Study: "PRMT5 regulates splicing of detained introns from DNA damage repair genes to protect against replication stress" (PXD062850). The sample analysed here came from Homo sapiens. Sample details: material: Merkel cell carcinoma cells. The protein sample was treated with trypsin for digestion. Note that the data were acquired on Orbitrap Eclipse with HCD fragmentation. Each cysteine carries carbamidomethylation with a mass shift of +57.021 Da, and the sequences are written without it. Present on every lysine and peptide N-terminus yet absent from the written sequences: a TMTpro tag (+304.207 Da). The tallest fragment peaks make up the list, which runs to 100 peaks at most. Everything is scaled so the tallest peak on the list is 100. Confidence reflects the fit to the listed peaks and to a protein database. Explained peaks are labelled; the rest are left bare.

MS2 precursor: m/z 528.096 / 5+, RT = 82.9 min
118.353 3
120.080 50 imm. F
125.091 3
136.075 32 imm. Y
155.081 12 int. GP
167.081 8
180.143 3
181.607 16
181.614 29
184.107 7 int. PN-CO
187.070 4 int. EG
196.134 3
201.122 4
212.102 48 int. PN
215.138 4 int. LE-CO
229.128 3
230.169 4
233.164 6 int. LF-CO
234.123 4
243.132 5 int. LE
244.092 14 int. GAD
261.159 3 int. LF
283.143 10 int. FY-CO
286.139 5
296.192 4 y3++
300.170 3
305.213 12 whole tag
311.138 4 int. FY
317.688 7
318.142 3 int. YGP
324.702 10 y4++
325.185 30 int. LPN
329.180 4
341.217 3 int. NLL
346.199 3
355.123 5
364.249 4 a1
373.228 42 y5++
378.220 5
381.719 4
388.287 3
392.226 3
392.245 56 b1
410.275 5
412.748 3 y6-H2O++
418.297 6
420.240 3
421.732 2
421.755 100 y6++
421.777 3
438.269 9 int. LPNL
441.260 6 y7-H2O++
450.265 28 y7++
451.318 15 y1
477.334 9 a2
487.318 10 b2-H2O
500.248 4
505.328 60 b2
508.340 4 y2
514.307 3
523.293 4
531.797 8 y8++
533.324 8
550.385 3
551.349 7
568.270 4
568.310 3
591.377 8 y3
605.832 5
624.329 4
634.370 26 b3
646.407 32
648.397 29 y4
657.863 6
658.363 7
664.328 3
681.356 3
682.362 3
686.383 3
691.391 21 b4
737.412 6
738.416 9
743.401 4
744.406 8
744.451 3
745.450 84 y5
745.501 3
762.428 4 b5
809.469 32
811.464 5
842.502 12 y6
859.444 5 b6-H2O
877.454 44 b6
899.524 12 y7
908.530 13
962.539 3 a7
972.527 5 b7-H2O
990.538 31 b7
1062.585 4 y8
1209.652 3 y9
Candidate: SLEGADLPNLLFYGPPGT(-18.01)GK - 90%
Mods: dehydration on T18
Monoisotopic mass: 2635.4507 Da
Intensity explained: 74%
Bonds covered: 16 of 19
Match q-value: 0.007
Organism: Homo sapiens
Observed mass: 2635.444 Da
Order not fixed by the main ion series: P8-L11